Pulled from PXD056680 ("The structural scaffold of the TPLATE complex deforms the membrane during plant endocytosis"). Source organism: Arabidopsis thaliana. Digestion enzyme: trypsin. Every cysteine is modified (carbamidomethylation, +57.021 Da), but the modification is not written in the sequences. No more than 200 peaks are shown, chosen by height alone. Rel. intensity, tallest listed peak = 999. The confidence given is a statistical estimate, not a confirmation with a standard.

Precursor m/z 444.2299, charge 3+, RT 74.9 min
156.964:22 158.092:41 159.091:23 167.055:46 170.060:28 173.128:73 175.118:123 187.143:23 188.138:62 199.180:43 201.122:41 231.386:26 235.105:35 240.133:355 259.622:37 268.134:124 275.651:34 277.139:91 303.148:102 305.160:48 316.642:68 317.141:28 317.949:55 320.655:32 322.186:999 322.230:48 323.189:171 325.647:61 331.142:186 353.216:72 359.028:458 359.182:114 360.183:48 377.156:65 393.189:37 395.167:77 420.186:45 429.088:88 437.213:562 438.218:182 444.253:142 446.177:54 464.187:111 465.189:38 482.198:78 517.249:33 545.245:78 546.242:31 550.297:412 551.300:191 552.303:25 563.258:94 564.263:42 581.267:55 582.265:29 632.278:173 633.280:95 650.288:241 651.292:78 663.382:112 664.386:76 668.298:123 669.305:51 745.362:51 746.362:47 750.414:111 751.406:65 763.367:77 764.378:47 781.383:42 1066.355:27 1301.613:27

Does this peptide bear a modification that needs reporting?
The answer is no.

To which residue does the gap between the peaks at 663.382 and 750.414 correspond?
The interval measures 87.032 and matches serine (S), residue mass 87.032.

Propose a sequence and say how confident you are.
EQHSVSLLDFR
Estimated probability: 99%
Could also be: none found

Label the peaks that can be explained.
[(175.118, "y1 +R"), (322.186, "y2 +F"), (437.213, "y3 +D"), (550.297, "y4 +L"), (275.651, "y4++"), (663.382, "y5 +L"), (750.414, "y6 +S"), (395.167, "b3 +EQH"), (482.198, "b4 +S"), (581.267, "b5 +V"), (668.298, "b6 +S"), (781.383, "b7 +L"), (158.092, "y1-NH3"), (305.160, "y2-NH3"), (420.186, "y3-NH3"), (377.156, "b3-H2O"), (464.187, "b4-H2O"), (563.258, "b5-H2O"), (650.288, "b6-H2O"), (325.647, "b6-H2O++"), (763.367, "b7-H2O"), (173.128, "SL-CO internal"), (201.122, "SL internal"), (323.189, "y2 isotope"), (438.218, "y3 isotope"), (465.189, "b4-H2O isotope"), (551.300, "y4 isotope"), (552.303, "y4 2nd isotope"), (564.263, "b5-H2O isotope"), (651.292, "b6-H2O isotope"), (664.386, "y5 isotope"), (669.305, "b6 isotope")]

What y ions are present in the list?
y1, y2, y3, y4, y5 and y6.

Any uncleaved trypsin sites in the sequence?
No site was missed.

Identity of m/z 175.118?
At m/z 175.118 the ion is y1, which denotes the last residue (R), charge 1+.